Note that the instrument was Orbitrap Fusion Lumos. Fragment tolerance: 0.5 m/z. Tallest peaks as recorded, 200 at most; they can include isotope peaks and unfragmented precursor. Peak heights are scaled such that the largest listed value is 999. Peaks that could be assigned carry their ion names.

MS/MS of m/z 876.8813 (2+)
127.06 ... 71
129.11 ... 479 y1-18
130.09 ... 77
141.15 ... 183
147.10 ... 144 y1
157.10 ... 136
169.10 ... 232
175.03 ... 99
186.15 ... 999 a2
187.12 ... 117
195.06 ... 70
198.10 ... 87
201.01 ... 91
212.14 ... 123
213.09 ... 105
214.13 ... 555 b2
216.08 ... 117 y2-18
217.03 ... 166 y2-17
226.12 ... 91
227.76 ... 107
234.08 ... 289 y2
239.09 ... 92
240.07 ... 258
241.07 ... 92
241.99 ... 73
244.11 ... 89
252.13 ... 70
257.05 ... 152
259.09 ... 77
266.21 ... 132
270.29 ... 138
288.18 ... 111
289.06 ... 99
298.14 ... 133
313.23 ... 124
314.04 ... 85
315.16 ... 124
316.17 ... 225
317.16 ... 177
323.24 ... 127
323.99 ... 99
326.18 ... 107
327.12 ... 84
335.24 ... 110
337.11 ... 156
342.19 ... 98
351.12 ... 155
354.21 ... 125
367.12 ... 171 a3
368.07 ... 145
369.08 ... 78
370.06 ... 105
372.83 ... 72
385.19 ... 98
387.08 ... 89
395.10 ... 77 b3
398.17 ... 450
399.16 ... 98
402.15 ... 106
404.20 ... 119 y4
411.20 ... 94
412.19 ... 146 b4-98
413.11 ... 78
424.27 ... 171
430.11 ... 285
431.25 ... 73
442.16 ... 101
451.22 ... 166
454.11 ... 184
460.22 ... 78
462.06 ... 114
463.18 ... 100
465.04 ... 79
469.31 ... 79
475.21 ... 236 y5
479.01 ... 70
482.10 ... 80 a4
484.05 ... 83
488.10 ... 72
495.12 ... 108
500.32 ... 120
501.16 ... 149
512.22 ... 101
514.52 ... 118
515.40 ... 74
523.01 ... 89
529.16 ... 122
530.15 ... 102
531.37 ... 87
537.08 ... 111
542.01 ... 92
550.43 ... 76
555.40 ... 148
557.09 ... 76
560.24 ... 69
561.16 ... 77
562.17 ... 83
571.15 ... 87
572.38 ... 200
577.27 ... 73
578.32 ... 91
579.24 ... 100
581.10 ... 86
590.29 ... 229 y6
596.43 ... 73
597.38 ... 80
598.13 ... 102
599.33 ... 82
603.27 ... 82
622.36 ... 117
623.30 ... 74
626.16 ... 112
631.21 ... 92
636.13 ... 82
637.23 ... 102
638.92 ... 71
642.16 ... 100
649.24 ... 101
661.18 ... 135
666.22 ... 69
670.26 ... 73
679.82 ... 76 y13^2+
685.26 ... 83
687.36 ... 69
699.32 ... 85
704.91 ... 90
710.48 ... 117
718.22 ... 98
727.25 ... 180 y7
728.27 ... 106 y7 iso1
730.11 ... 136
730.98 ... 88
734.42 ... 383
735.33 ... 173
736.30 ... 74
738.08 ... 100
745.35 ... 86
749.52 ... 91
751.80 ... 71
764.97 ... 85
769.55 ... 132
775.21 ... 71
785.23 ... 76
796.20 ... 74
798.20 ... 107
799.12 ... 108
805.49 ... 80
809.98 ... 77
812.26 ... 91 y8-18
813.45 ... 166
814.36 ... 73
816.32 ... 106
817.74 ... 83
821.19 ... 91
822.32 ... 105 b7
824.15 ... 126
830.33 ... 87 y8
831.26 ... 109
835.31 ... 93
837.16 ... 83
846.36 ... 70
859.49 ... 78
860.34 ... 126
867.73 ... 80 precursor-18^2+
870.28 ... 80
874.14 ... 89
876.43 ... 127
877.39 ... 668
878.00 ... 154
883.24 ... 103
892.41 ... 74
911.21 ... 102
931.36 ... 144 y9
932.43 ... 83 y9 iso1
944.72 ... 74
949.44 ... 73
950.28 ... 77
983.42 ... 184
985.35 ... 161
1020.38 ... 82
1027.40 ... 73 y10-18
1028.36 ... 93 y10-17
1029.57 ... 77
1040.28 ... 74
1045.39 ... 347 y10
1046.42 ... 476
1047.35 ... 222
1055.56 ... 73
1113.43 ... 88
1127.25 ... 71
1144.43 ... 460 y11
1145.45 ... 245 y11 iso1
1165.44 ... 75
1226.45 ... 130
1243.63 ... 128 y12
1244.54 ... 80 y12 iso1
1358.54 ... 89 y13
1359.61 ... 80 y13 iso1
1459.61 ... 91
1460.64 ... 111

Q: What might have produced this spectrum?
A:
1) NVT(ph)DVVNTCHDAGISK (85%)
2) NVTDVVNT(ph)CHDAGISK (15%)

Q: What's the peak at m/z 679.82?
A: It is y13^2+ at m/z 679.82: the last 13 residues (DVVNTCHDAGISK), charge 2+.

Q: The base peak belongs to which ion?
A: The peak at m/z 186.15 is assigned to a2, which represents the first 2 residues (NV), charge 1+, minus CO.

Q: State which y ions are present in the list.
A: y1, y2, y4, y5, y6, y7, y8, y9, y10, y11, y12 and y13.

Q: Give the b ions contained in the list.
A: b2, b3 and b7.